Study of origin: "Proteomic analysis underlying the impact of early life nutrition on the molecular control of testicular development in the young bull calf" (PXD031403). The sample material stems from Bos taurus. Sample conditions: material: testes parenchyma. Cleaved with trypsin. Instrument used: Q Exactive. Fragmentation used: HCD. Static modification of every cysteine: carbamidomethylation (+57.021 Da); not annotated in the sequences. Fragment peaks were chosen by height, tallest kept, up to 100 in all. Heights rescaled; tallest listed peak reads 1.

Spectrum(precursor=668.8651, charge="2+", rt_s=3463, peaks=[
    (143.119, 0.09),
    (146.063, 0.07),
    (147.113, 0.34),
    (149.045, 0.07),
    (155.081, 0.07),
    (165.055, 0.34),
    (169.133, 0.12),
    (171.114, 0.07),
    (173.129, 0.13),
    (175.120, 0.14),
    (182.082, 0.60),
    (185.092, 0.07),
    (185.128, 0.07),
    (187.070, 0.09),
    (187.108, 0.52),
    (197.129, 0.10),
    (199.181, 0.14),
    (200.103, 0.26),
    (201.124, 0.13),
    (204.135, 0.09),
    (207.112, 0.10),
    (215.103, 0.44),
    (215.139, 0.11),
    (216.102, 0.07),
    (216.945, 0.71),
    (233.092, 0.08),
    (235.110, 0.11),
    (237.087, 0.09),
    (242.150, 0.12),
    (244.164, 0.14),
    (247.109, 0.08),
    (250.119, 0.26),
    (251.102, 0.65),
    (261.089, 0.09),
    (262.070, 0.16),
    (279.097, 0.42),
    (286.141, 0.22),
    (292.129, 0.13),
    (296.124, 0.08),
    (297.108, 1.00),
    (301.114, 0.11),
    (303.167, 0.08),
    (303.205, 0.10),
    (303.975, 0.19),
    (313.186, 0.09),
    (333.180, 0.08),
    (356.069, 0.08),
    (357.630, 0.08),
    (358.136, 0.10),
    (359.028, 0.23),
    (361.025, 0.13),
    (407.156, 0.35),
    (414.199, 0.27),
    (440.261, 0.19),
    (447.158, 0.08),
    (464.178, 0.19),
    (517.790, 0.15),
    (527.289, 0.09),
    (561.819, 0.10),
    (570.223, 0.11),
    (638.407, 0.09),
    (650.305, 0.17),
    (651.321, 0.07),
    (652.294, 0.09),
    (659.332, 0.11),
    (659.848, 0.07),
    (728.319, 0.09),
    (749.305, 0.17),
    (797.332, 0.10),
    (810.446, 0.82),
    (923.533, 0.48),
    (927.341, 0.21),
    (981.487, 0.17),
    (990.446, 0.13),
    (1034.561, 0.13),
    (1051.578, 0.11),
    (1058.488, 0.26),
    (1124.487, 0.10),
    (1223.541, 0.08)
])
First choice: DVAQLGDVVHGVK
P(correct): 0.99
Formula: C58H97N17O19; Monoisotopic mass: 1335.7147 Da; Precursor mass error: +0.7 ppm; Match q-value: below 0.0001; From protein: NAD-dependent protein deacetylase (SIRT3, G5E521); Position in protein: 292-304; Protein's organism: Bos taurus; Stretches of unproven order: D1-V2, G6-D7, G11-V12
Labelled peaks: y8 = 810.446 | a2 = 187.108 | y9 = 923.533 | b2 = 215.103 | y1 = 147.113 | b4 = 414.199 | b3 = 286.141 | y4 = 440.261 | y10-NH3^2 = 517.790 | y10-NH3 = 1034.561 | y10 = 1051.578 | y3 = 303.205 | y11^2 = 561.819 | internal AQL = 313.186 | y6 = 638.407 | b5 = 527.289